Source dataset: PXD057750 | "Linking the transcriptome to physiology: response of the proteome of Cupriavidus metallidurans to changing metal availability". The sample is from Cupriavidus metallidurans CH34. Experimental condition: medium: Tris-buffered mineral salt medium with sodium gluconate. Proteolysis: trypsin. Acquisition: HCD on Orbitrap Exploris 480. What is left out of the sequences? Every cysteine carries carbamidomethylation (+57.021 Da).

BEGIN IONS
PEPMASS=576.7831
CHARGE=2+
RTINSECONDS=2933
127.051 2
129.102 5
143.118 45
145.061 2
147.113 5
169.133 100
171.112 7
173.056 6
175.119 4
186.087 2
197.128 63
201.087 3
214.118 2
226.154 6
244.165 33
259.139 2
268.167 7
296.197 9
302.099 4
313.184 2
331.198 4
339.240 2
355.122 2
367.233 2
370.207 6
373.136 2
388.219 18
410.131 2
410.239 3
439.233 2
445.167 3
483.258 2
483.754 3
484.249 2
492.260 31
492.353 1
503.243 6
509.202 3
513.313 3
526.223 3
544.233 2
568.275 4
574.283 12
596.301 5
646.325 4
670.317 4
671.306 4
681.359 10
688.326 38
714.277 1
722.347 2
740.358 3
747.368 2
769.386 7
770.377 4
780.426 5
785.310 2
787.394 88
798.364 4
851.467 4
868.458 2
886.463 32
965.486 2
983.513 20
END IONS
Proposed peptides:
- GDEAVLEYTR	0.90
Modified residues: none; Theoretical neutral mass: 1151.5459 Da; Error: +5.0 ppm; Backbone bonds with an ion: 7 of 9; Protein: Histidinol dehydrogenase (hisD, Q1LIA6); Protein positions: 54-63; Measured neutral mass: 1151.552 Da
Peak annotations:
y1 +R	175.12
y3 +YT	439.23
y4 +E	568.28
y5 +L	681.36
y6 +V	780.43
y7 +A	851.47
b2 +GD	173.06
b3 +E	302.10
b4 +A	373.14
y2-NH3	259.14
b4-H2O	355.12
a2	145.06
Probably mixed in: GLPVVNADGSPK/2 at m/z 577.31, with y1 147.11, b2 171.11, y2 244.17, b3 268.17, y3 331.20, b4 367.23, y4 388.22, y5 503.24, y6 574.28, y7 688.33, y8 787.39, y9 886.46, y10 983.51